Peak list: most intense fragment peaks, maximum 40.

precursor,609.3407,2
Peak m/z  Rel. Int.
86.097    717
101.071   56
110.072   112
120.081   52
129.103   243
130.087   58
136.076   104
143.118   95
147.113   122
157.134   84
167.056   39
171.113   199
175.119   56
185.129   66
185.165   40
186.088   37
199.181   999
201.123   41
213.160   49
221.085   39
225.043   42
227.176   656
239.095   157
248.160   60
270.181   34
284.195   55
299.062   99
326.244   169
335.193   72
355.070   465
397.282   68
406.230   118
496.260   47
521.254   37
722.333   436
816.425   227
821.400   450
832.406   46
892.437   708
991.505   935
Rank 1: LIVAVNSDASTK (confidence 0.99)
Share of listed intensity explained: 79% | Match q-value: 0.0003 | Residues the ladder does not order: N6-S7
Peak labels:
86.097: imm. L/I
129.103: y(1)-H2O+
130.087: y(1)-NH3+
143.118: int(VA-CO)
147.113: y(1)+
171.113: int(VA)
185.165: int(IV-CO)
199.181: a(2)+
213.160: int(IV)
227.176: b(2)+
248.160: y(2)+
270.181: int(VAV)
284.195: int(IVA)
326.244: b(3)+
335.193: y(3)+
397.282: b(4)+
406.230: y(4)+
496.260: y(10)++
521.254: y(5)+
722.333: y(7)+
821.400: y(8)+
892.437: y(9)+
991.505: y(10)+

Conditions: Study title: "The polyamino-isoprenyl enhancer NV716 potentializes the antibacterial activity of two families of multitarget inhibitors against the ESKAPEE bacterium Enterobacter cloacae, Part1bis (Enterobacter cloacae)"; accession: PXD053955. The material is from Enterobacter cloacae. Conditions of this sample: strain: ATCC 23355; material: cell lysate; extract: streptavidin enrichment of click-labelled proteins. Proteins were digested with trypsin. Source instrument: Q Exactive Plus. Where isotope peaks gave a fragment's charge, it was converted to its singly charged m/z.